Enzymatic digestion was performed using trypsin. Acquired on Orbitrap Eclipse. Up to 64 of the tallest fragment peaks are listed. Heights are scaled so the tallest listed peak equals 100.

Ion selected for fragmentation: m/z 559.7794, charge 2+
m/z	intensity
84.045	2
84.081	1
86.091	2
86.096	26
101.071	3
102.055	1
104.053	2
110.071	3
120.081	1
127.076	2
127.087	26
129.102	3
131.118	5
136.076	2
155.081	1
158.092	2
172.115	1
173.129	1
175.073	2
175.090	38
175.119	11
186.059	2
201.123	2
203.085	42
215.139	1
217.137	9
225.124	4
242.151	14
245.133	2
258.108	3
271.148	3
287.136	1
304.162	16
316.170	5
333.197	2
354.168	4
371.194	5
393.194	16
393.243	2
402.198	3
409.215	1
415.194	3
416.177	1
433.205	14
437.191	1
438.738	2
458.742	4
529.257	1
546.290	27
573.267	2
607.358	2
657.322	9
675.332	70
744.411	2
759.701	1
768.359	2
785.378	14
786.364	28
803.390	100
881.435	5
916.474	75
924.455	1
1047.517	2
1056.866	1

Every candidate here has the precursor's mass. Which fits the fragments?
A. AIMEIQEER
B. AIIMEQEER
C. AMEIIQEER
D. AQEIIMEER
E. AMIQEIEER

Chosen: E (AMIQEIEER).

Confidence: 99%
Ions assigned:
803.39 → y6
916.47 → y7
675.33 → y5
203.09 → b2
175.09 → a2
786.36 → y6-NH3
546.29 → y4
86.10 → imm L/I
393.19 → y6-H2O^2+
304.16 → y2
242.15 → int. IQ
433.21 → y3
785.38 → y6-H2O
175.12 → y1
217.14 → int. MI-CO
657.32 → y5-H2O
371.19 → int. IQE
316.17 → b3
458.74 → y7^2+
258.11 → int. QE
402.20 → y6^2+
415.19 → y3-H2O
101.07 → imm Q
84.05 → imm E-H2O
1047.52 → y8
104.05 → imm M
158.09 → y1-NH3
245.13 → int. MI
573.27 → b5
287.14 → y2-NH3
416.18 → y3-NH3
102.06 → imm E